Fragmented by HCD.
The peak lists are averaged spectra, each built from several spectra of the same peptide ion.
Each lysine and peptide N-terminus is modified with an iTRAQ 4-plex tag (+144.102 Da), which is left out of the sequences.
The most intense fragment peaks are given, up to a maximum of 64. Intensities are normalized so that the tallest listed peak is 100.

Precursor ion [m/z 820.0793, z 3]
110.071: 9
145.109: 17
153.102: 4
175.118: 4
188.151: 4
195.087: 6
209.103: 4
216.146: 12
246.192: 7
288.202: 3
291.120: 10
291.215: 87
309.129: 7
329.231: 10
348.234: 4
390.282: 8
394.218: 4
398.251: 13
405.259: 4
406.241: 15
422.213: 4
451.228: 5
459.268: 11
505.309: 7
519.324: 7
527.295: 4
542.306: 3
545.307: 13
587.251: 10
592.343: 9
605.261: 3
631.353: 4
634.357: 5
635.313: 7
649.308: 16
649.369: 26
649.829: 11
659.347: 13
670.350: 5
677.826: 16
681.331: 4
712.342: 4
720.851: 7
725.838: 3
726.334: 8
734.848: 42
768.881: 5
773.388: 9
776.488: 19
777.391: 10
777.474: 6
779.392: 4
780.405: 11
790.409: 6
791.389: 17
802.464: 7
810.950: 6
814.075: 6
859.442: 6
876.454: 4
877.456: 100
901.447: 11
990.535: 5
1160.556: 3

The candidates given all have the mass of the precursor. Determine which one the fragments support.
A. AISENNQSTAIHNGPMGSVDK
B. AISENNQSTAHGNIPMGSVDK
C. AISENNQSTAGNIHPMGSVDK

B, which is AISENNQSTAHGNIPMGSVDK.

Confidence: high
Labelled peaks: Imm-H at 110.071; cleaved tag at 145.109; a1 at 188.151; int HG at 195.087; int AH at 209.103; b1 at 216.146; y1 at 291.215; int HGN at 309.129; b2 at 329.231; b3-H2O at 398.251; y2 at 406.241; int HGNI at 422.213; y3 at 505.309; b4-H2O at 527.295; b4 at 545.307; int PMGSVD at 587.251; y4 at 592.343; y5-H2O at 631.353; b11++ at 649.308; y5 at 649.369; y11++ at 649.829; b5 at 659.347; b12++ at 677.826; b13-H2O++ at 725.838; b13-NH3++ at 726.334; b13++ at 734.848; b6 at 773.388; y14++ at 779.392; y6 at 780.405; b14++ at 791.389; p-H2O+++ at 814.075; y7-H2O at 859.442; y7 at 877.456; b7 at 901.447; y8 at 990.535; b10 at 1160.556